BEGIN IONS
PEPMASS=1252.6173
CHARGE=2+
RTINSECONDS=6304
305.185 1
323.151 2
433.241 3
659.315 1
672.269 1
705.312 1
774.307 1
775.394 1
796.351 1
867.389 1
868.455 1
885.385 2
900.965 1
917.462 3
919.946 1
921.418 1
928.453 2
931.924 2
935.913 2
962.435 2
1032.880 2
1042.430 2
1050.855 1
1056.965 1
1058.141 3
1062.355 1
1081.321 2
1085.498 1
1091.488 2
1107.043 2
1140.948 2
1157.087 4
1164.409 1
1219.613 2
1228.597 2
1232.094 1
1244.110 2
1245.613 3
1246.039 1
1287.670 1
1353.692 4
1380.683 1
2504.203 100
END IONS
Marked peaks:
  305.19 y3
  433.24 y5
  705.31 b6
  796.35 y8
  1244.11 parent-NH3^2
  1353.69 b12
Possible sequences:
#1 QFIDSNPNQPLVILEM(ox)ESGASAK, probability 60%

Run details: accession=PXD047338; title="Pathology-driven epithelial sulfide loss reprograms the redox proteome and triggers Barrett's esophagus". Organism of origin: Homo sapiens. Recorded for this sample: material: esophageal biopsy. Peptides were produced with trypsin as the protease. The experiment used timsTOF Pro 2 as its mass spectrometer.